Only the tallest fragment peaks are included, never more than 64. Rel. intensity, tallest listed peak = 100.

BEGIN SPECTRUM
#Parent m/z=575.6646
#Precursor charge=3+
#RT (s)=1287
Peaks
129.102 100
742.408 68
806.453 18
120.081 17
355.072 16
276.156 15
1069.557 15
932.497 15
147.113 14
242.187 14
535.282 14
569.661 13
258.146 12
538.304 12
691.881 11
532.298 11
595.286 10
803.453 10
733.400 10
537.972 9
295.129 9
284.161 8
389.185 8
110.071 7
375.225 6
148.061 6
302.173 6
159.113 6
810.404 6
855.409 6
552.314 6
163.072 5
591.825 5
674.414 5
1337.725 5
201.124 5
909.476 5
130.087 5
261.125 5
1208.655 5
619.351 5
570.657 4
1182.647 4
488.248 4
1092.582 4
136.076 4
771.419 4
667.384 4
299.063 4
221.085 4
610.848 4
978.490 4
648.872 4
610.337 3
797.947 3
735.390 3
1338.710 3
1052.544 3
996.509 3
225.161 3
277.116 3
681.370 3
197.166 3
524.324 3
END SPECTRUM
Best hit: IKTSLLHEEVSLVEK
Match probability: 0.99
Formula: C77H133N19O25 | Precursor error: -0.0 ppm | Intensity explained: 68% | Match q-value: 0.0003 | Precursor neutral mass: 1723.972 Da | Order not shown by the fragments: S4-L5, V10-S11
What each peak is:
y1-H2O 129.10
y13^2 742.41
y14^2 806.45
y2 276.16
y9 1069.56
y8 932.50
y1 147.11
b2 242.19
y9^2 535.28
prec-H2O^3 569.66
y2-H2O 258.15
y14^3 isotope 538.30
y12^2 691.88
y7 803.45
y13-H2O^2 733.40
y14^3 537.97
int(TSL-H2O) 284.16
immonium H 110.07
y3 375.23
int(TSL) 302.17
y10^2 591.83
y6 674.41
int(SL) 201.12
y1-NH3 130.09
b11^2 619.35
y10 1182.65
b11-H2O^2 610.34
y14-NH3^2 797.95
b2-NH3 225.16

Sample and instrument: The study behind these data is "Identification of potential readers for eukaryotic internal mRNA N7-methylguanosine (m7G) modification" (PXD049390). The sample was taken from Homo sapiens. Sample details: strain: HepG2; material: cell lysate; extract: biotinylated RNA probe streptavidin pull-down; fraction: gel band 04. The proteins were cleaved with trypsin. Tandem mass spectra were obtained on Orbitrap Fusion Lumos.